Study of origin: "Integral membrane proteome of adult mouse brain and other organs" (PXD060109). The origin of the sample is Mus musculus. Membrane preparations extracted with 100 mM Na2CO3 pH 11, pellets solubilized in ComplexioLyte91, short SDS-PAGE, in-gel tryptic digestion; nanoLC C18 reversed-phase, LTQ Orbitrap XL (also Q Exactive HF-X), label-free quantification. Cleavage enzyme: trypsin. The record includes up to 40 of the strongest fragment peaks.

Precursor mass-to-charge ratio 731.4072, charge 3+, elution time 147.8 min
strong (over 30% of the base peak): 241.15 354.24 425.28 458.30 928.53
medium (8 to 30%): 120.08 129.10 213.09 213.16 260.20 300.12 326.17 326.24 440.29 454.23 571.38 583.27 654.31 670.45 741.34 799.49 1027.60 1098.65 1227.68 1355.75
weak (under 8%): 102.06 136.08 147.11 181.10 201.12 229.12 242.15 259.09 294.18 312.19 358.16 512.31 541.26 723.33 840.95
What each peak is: y1 +K (147.11), y2 +L (260.20), y4 +PT (458.30), y5 +L (571.38), y6 +V (670.45), y7 +E (799.49), y8 +E (928.53), y9 +V (1027.60), y11 +EA (1227.68), y12 +Q (1355.75), y15++ +PDL (840.95), b2 +(fo)-VL (241.15), b3 +L (354.24), b4 +A (425.28), b5 +S (512.31), y1-H2O (129.10), y4-H2O (440.29), a2 (213.16), a3 (326.24), internal DL-CO (201.12), internal PD (213.09), internal DL (229.12), internal EE (259.09), internal LPT-H2O (294.18), internal SPD (300.12), internal LPT (312.19), internal PDL (326.17), internal VEE (358.16), internal PDLQ (454.23), internal PDLQE (583.27), internal PDLQEA (654.31), Imm-E (102.06)
Candidates, best first:
1) (fo)-VLLASPDLQEAVEEVLPTLK (probable, 85%)
PTMs: formylation on the N-terminus | Formula: C99H166N22O33 | Calculated mass: 2191.1988 Da | Precursor mass error: +0.5 ppm | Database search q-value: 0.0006 | Residues whose order the peaks leave open: V1-L2, P6-L8, E10-A11, P17-T18